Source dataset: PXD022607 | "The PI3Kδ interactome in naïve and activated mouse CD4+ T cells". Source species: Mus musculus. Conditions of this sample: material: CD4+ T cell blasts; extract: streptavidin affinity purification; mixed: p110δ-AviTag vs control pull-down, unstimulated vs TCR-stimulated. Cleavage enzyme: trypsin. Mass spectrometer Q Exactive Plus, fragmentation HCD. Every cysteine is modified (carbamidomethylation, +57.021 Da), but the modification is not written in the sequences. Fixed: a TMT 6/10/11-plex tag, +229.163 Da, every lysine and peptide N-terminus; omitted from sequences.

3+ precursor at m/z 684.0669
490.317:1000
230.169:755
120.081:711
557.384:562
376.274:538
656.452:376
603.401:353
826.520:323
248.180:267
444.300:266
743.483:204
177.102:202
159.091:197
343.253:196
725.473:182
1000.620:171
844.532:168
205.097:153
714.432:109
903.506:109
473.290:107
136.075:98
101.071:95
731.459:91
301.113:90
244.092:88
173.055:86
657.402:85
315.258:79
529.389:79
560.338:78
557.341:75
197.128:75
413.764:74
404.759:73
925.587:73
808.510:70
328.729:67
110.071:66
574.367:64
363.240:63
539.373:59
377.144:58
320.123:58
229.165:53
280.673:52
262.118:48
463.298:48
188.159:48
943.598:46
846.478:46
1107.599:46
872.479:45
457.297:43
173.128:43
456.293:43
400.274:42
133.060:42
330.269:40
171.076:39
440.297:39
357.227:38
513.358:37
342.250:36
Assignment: LTIVSTVGFGDQINK - very strong, 99%
Mods: only the fixed ones
Chemical formula: C87[13C]8H158N20[15N]2O27
Monoisotopic mass: 2049.1876 Da
Intensity explained: 79%
Bond coverage: 14 of 14
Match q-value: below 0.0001
Protein: Septin-6 (Septin6, Q9R1T4)
Protein positions: 97-111
Order not fixed by the main ion series: none
Peaks accounted for: {"101.071": "imm Q", "120.081": "imm F", "173.055": "GD internal", "177.102": "GF-CO internal", "205.097": "GF internal", "230.169": "tag ion", "244.092": "DQ internal", "262.118": "GFG internal", "301.113": "GDQ internal", "315.258": "a_1", "320.123": "FGD internal", "343.253": "b_1", "376.274": "y_1", "377.144": "GFGD internal", "444.300": "b_2", "473.290": "y_2-NH3", "490.317": "y_2", "529.389": "a_3", "539.373": "b_3-H2O", "557.384": "b_3", "603.401": "y_3", "656.452": "b_4", "714.432": "y_4-NH3", "725.473": "b_5-H2O", "731.459": "y_4", "743.483": "b_5", "826.520": "b_6-H2O", "844.532": "b_6", "846.478": "y_5", "903.506": "y_6", "925.587": "b_7-H2O", "943.598": "b_7", "1000.620": "b_8", "1107.599": "y_8"}